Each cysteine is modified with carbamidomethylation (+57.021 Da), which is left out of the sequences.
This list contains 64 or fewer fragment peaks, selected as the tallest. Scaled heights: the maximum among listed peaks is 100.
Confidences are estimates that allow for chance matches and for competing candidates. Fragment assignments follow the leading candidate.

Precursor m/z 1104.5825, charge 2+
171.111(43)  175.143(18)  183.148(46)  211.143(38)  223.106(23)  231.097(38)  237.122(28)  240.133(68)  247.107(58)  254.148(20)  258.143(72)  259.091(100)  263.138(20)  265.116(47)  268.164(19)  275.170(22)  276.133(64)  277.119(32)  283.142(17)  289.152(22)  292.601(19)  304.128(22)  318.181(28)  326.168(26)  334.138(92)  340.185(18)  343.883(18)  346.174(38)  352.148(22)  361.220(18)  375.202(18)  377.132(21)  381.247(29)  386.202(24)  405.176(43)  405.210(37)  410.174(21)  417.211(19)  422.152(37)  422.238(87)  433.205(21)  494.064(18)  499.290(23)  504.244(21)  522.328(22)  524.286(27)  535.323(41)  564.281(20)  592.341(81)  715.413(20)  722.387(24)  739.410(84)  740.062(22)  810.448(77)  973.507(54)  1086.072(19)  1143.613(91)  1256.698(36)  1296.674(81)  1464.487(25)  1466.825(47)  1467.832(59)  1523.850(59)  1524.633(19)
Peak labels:
b2	171.111
b3-H2O	240.133
b3	258.143
internal GPL	268.164
y2	275.170
internal AFG	276.133
internal FGL	318.181
internal SYT-H2O	334.138
internal SYT	352.148
internal GPLL	381.247
y3-NH3	405.210
y3	422.238
b5-H2O	504.244
y4	535.323
y5	592.341
y6-NH3	722.387
y6	739.410
y7	810.448
y8	973.507
y10	1143.613
y11	1256.698
y13	1466.825
y13 iso1	1467.832
y14	1523.850
Candidate peptides:
1. VASYTYGPLLGLYAFGLFQK (99%)
Mods: none
Calculated monoisotopic mass: 2207.1667 Da
Precursor mass error: -7.3 ppm
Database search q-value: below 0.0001
Neutral mass: 2207.150 Da

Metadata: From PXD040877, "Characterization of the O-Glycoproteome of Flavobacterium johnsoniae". Organism: Flavobacterium johnsoniae UW101. Experimental condition: strain: UW101; material: soluble fraction; extract: SDS-PAGE gel bands, trypsin digest. Digestion of the proteins employed trypsin. The instrument in this experiment was Orbitrap Fusion Lumos.